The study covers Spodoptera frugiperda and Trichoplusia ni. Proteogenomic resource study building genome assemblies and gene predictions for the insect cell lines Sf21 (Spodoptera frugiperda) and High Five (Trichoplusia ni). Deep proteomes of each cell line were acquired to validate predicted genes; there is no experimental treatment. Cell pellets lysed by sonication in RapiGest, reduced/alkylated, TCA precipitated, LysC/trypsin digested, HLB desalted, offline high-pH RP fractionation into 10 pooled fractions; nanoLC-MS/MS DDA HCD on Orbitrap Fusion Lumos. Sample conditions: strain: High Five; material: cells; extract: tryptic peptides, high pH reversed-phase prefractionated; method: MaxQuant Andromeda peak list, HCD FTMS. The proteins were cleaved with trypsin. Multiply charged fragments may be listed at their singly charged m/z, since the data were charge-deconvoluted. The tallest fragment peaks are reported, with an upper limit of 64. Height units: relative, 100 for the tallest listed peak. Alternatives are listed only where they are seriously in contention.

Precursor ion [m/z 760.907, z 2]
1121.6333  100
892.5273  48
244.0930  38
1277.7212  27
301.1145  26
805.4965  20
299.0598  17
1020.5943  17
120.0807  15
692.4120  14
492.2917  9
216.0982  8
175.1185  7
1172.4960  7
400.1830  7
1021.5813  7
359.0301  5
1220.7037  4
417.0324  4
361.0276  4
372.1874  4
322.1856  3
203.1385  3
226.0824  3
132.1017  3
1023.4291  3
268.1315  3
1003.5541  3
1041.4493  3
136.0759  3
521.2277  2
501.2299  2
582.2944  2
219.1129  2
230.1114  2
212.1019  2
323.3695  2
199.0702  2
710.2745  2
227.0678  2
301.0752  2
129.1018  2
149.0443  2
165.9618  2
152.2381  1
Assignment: NEGVTQSLSLGLFR
Estimated probability: 0.99
Other contenders: none
Mods: none
Calculated mass: 1519.7995 Da
Share of listed intensity explained: 81%
Organism: Trichoplusia ni
Order taken from the database: N1-E2, S9-L10, G11-L12
Marked peaks: y10 at 1121.63 | y8 at 892.53 | b2 at 244.09 | y12 at 1277.72 | b3 at 301.11 | y7 at 805.50 | y9 at 1020.59 | imm(F) at 120.08 | y6 at 692.41 | y4 at 492.29 | a2 at 216.10 | y1 at 175.12 | b4 at 400.18 | y11 at 1220.70 | a4 at 372.19 | y2 at 322.19 | b2-H2O at 226.08 | y9-NH3 at 1003.55 | b5 at 501.23 | int TQ at 230.11 | int TQ-H2O at 212.10 | b2-NH3 at 227.07